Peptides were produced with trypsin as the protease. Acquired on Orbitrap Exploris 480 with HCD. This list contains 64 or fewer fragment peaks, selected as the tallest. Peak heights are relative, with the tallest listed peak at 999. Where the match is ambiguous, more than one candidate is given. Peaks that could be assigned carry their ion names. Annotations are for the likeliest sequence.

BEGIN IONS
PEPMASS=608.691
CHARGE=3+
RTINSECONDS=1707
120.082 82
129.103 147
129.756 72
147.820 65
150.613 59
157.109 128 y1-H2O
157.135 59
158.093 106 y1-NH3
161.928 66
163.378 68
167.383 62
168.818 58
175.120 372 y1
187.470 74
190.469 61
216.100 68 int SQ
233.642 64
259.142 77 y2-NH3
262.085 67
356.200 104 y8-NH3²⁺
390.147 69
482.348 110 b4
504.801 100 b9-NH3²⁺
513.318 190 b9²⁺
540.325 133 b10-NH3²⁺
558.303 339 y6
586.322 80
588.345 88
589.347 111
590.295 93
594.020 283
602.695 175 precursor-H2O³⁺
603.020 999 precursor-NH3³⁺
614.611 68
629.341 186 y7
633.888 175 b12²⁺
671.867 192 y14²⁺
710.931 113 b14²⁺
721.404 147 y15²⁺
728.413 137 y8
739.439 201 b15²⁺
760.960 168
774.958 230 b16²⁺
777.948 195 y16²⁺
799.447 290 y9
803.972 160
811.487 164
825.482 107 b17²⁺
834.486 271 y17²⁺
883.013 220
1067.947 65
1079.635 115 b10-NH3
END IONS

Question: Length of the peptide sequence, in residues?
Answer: Peptide length = 18 residues.

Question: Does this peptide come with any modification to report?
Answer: No, nothing to report.

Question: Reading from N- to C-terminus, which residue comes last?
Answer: R, arginine.

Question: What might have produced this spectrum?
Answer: RLLVTSQARAVAPGGATR
Confidence in the match: 99%

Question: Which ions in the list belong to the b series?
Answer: b4, b9, b12, b14, b15, b16 and b17.

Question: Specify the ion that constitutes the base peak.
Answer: m/z 603.020 is due to precursor-NH3³⁺, that is, the whole peptide after loss of ammonia.